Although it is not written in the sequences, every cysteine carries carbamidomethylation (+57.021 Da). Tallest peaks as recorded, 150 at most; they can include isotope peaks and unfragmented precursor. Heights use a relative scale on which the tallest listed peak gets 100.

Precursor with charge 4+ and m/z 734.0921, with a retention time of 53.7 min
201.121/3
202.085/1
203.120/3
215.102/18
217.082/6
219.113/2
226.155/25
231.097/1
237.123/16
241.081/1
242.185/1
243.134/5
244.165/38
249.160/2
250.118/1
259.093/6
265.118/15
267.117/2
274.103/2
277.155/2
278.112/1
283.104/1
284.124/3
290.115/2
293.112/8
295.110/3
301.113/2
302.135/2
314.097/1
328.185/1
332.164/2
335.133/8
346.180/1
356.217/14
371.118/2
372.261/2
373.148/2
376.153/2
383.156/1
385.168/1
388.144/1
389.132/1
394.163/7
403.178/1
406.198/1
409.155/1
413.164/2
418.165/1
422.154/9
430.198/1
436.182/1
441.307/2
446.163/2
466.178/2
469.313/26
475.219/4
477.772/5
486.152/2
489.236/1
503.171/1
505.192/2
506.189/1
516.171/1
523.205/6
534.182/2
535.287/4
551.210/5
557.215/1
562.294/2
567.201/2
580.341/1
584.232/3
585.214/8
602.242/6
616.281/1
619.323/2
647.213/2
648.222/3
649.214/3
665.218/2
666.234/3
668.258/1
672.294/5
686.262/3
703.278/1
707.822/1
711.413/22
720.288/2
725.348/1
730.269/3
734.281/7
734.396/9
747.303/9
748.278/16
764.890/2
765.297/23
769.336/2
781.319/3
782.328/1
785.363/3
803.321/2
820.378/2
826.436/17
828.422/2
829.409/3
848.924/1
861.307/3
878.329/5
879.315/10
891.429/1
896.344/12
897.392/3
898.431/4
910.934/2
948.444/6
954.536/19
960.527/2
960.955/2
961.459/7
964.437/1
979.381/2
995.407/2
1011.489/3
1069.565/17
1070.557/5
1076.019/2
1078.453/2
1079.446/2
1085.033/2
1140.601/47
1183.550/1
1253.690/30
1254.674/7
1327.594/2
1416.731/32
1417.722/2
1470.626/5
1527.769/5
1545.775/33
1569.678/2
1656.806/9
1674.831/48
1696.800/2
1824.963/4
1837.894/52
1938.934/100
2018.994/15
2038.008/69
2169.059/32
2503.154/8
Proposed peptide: VDSEGNYMVTYEEYLADKDNQPKPK
Confidence: 99%
Modified residues: none
Molecular formula: C128H193N31O46S
Calculated mass: 2932.3437 Da
Precursor error: -1.5 ppm
Explained intensity: 83%
Cleavages seen: 20 of 24
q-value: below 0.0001
Source protein: SGT1 protein (SMACR_03192, A0A8S9A196)
Residues whose order the peaks leave open: V1-D2, G5-N6, N20-Q21, P24-K25
Ion assignments: 244.17 is y_2, 372.26 is y_3, 469.31 is y_4, 711.41 is y_6, 356.22 is y_6²⁺, 826.44 is y_7, 954.54 is y_8, 477.77 is y_8²⁺, 1069.57 is y_9, 535.29 is y_9²⁺, 1140.60 is y_10, 1253.69 is y_11, 1416.73 is y_12, 1545.78 is y_13, 1674.83 is y_14, 1837.89 is y_15, 1938.93 is y_16, 2038.01 is y_17, 2169.06 is y_18, 1085.03 is y_18²⁺, 2503.15 is y_21, 215.10 is b_2, 302.14 is b_3, 602.24 is b_6, 765.30 is b_7, 896.34 is b_8, 995.41 is b_9, 897.39 is b_23³⁺, 226.16 is y_2-H2O, 580.34 is y_5-NH3, 562.29 is y_10-NH3²⁺, 1527.77 is y_13-H2O, 764.89 is y_13-NH3²⁺, 1656.81 is y_14-H2O, 829.41 is y_14-NH3²⁺, 910.93 is y_15-NH3²⁺, 960.96 is y_16-H2O²⁺, 961.46 is y_16-NH3²⁺, 1076.02 is y_18-H2O²⁺, 284.12 is b_3-H2O, 413.16 is b_4-H2O, 584.23 is b_6-H2O, 585.21 is b_6-NH3, 747.30 is b_7-H2O, 748.28 is b_7-NH3, 878.33 is b_8-H2O, 879.32 is b_8-NH3, 1078.45 is b_10-H2O, 201.12 is internal VT, 217.08 is internal SE, 231.10 is internal EE-CO, 237.12 is internal TY-CO, 241.08 is internal EE-H2O, 249.16 is internal YL-CO, 250.12 is internal NY-CO, 259.09 is internal EE, 265.12 is internal TY, 267.12 is internal YM-CO, 274.10 is internal SEG, 277.16 is internal YL, 278.11 is internal NY, 283.10 is internal EGN-H2O, 293.11 is internal YE, 295.11 is internal YM, 301.11 is internal EGN, 332.16 is internal MVT, 335.13 is internal GNY, 376.15 is internal TYE-H2O, 388.14 is internal SEGN, 389.13 is internal DSEG, 394.16 is internal TYE, 406.20 is internal EYL, 409.16 is internal NYM, 422.15 is internal YEE, 466.18 is internal GNYM, 523.21 is internal TYEE, 1417.72 is y_12 M+1

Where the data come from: Species of origin: Sordaria macrospora. Conditions of this sample: strain: R19027 (wild type); genotype: wild type; genome: PRJNA391581; material: mycelium; time: 7 days; medium: BMM liquid medium; method: trypsin digestion, pH 8. The proteins underwent trypsin digestion.